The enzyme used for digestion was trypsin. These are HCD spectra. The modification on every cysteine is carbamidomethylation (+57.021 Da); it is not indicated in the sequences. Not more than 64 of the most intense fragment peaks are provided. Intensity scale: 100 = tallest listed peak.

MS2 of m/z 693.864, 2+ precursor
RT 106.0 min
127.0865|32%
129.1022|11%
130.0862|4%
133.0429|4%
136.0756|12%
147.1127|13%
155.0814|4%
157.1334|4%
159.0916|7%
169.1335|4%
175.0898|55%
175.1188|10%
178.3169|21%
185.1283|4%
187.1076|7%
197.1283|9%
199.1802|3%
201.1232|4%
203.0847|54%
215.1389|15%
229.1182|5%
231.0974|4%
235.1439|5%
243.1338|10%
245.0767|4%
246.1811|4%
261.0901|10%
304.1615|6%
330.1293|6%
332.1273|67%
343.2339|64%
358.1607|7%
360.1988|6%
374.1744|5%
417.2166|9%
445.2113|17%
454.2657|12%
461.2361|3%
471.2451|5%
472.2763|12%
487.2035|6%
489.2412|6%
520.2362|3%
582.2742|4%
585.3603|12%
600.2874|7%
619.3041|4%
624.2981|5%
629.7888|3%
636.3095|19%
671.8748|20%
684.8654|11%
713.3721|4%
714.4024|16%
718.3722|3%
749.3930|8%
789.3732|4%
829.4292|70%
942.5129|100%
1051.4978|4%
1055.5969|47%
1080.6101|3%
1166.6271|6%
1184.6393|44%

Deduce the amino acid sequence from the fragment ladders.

The 2+ precursor ion, m/z 693.864, has neutral mass 1385.713 Da.

In the y series, reading runs from the C-terminus and begins at water plus a proton (19.018):
y1 147.1127: +128.0949 = K
y2 246.1811: +99.0684 = V
y3 343.2339: +97.0528 = P
y4 472.2763: +129.0424 = E
y5 585.3603: +113.0840 = L/I
y6 714.4024: +129.0421 = E
y7 829.4292: +115.0268 = D
y8 942.5129: +113.0837 = L/I
y9 1055.5969: +113.0840 = L/I
y10 1184.6393: +129.0424 = E
Subtract the last y ion from the whole peptide (MH+): 202.08 = a gap that fits A + M, or T + T (order open)

b ladder (N-terminus first), start = proton (1.007):
b2 203.0847: +202.0774 = a gap that fits A + M, or D + S, or T + T (order open)
b3 332.1273: +129.0426 = E
b4 445.2113: +113.0840 = L/I

Together the steps give <gap 202.0774>ELLDELEPVK, with each open stretch written as its mass. Mass does not tell L from I, so L stands for either.

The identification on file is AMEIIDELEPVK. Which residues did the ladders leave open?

Gap 202.0774 -> AM (202.078)
The peptide's calculated mass is 1385.711 Da.

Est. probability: 99%
Fragment assignments:
m/z 129.1022: y1-H2O
m/z 130.0862: y1-NH3
m/z 147.1127: y1
m/z 169.1335: int. PV-CO
m/z 175.0898: a2
m/z 197.1283: int. PV
m/z 201.1232: int. ID-CO
m/z 203.0847: b2
m/z 215.1389: int. EI-CO
m/z 229.1182: int. ID
m/z 243.1338: int. EI
m/z 245.0767: int. DE
m/z 246.1811: y2
m/z 261.0901: int. ME
m/z 332.1273: b3
m/z 343.2339: y3
m/z 358.1607: int. IDE
m/z 374.1744: int. MEI
m/z 417.2166: a4
m/z 445.2113: b4
m/z 454.2657: y4-H2O
m/z 471.2451: int. EIID
m/z 472.2763: y4
m/z 487.2035: int. DELE
m/z 585.3603: y5
m/z 714.4024: y6
m/z 829.4292: y7
m/z 942.5129: y8
m/z 1055.5969: y9
m/z 1166.6271: y10-H2O
m/z 1184.6393: y10